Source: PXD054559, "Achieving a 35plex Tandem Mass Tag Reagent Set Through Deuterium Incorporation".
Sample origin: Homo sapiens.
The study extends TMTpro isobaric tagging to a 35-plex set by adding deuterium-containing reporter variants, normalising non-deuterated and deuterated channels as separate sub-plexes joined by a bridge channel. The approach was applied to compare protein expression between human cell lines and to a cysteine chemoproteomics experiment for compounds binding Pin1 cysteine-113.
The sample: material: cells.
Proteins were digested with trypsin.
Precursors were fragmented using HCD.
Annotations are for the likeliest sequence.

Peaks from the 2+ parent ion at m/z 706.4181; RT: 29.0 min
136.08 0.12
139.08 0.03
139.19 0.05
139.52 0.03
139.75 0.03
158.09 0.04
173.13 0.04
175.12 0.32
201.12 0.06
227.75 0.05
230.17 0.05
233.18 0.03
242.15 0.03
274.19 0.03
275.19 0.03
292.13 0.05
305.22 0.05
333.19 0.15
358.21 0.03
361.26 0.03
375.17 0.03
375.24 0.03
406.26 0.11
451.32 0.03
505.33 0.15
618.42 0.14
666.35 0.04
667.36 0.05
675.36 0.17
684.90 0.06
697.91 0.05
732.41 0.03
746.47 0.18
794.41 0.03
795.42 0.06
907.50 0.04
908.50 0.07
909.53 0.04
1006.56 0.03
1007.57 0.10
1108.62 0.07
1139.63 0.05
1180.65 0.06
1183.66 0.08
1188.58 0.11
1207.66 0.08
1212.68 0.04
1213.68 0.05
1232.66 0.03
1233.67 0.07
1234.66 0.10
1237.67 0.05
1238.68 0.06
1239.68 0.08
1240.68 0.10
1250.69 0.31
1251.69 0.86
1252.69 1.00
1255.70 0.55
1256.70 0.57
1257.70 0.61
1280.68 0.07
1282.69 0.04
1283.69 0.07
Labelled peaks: {"y1 +R": 175.12, "y2 +V": 274.19, "y3 +T": 375.24, "y5 +YQ": 666.35, "y6 +Q": 794.41, "y7 +I": 907.50, "y8 +V": 1006.56, "b1 +[+304.2071]-T": 406.26, "b2 +V": 505.33, "b3 +I": 618.42, "b4 +Q": 746.47, "b5 +Y": 909.53, "y1-NH3": 158.09, "y3-NH3": 358.21, "parent-NH3++": 697.91, "immonium Y": 136.08}
Shortlist:
#1 [+304.2071]-TVIQYQTVR: very high, 99%
Calculated mass: 1410.8156 Da; Precursor mass error: +4.3 ppm; Share of listed intensity explained: 18%; Bond coverage: 8 of 8; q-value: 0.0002; Protein match: CTD nuclear envelope phosphatase 1 (CTDNEP1, O95476); Residues: 34-42; Precursor neutral mass: 1410.822 Da; Order taken from the database: none